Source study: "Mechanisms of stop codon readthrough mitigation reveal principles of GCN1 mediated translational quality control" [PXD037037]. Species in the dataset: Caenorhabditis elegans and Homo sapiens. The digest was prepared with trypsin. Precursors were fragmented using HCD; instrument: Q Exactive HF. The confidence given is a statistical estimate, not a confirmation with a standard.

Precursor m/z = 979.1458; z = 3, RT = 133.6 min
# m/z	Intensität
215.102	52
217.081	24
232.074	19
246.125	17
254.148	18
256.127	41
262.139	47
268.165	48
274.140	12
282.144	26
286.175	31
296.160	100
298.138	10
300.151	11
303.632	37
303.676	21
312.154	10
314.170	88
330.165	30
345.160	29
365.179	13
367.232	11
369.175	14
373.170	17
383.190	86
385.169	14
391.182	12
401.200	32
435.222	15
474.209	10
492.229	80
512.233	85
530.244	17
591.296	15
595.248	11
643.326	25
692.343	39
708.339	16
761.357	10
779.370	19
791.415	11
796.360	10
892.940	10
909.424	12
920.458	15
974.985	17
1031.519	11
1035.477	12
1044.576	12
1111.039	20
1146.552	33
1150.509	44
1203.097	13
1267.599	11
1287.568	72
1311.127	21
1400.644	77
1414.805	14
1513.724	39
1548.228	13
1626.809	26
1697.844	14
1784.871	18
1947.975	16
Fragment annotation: none made
Interpretation: unknown
Measured neutral mass: 2934.416 Da